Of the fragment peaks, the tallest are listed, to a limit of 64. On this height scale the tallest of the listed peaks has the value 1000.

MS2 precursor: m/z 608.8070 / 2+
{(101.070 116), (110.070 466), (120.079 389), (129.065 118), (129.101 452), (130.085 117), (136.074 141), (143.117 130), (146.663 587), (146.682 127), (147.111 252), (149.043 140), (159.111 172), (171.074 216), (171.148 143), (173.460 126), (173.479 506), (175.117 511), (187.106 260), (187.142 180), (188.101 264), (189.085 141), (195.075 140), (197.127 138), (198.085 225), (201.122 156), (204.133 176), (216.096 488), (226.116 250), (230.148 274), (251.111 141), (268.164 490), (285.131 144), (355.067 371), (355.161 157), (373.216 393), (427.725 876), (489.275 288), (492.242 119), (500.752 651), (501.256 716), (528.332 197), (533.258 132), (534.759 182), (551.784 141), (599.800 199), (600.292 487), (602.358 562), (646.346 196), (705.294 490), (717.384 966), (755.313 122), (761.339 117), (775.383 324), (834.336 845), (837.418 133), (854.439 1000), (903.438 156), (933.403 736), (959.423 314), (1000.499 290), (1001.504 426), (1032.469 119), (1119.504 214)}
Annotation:
mz,ion
101.070,imm Q
110.070,imm H
120.079,imm F
175.117,y1
188.101,a2
198.085,b2-H2O
201.122,int. LS
216.096,b2
285.131,int. FH
427.725,y7 2+
489.275,y4
501.256,y8 2+
551.784,y9 2+
599.800,precursor-H2O 2+
600.292,precursor-NH3 2+
602.358,y5
717.384,y6
837.418,y7-NH3
854.439,y7
1001.504,y8
Call: NTFHDLSVQR (prob. 99%)
Modified residues: none; Chemical formula: C52H81N17O17; Explained intensity: 43%; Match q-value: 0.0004; Source protein: Integrin alpha-1 (ROHU_024312, A0A498MJY7); Residues: 575-584; Stretches of unproven order: S7-Q9
Likely also present: VSVVEGC(cam)DPTR, charge 2, m/z 609.79; its peaks: b2 187.106, y3 373.216, y6 705.294, y7 834.336, y8 933.403, y9 1032.469, y10 1119.504

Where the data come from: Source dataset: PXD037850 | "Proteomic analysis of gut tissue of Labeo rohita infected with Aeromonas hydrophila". This one is from Labeo rohita. Experimental condition: material: intestine tissue; treatment: vehicle (PBS injection); time: 48 hours post infection. Proteins were proteolysed with trypsin. Instrument and fragmentation method: Orbitrap Fusion, HCD.